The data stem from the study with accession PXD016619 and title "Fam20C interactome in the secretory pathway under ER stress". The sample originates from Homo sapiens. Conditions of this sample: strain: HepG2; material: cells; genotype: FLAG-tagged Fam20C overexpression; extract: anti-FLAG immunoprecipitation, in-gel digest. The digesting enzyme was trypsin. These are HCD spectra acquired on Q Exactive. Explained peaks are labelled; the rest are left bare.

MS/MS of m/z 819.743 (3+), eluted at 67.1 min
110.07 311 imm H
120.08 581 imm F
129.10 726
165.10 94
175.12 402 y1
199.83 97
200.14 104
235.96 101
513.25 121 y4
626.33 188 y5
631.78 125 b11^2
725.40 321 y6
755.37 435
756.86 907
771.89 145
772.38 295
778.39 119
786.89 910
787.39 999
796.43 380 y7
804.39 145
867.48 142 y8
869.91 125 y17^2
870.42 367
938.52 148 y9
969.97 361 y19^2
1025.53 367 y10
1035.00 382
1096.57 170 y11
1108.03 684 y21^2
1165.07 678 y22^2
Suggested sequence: KNFESLSEAFSVASAAAVLSHNR, carrying a sodium ion in place of a proton (+21.982 Da) at an undetermined site
P(correct): 90%
Protein: Dolichyl-diphosphooligosaccharide--protein glycosyltransferase subunit 2 (RPN2, P04844)
Organism: Homo sapiens